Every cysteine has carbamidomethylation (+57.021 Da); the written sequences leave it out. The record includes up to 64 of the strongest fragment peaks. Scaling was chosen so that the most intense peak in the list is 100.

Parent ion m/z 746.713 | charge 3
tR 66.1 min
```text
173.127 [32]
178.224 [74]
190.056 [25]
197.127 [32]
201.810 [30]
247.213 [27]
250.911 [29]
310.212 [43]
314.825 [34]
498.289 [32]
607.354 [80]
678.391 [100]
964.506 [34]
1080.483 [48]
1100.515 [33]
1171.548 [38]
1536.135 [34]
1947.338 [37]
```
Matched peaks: 607.354 y5 | 678.391 y6 +A | 1100.515 y9 +DCF | 1171.548 y10 +A | 498.289 b5 | 310.212 int(PVL)
Candidate: STPVLIAEQQADCFAGVYLR, fairly high, 90%
Calculated monoisotopic mass: 2237.1151 Da
Matched intensity: 43%
Bonds covered: 5 of 19
Neutral mass: 2237.117 Da
Order not shown by the fragments: S1-L5, I6-Q10, D12-F14, G16-R20

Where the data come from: Source organism: Mycolicibacterium smegmatis. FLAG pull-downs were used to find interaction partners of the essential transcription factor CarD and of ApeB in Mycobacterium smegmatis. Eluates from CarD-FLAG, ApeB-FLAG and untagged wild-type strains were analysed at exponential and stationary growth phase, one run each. Proteolysis: trypsin. Data were collected with HCD fragmentation on Orbitrap Fusion Lumos.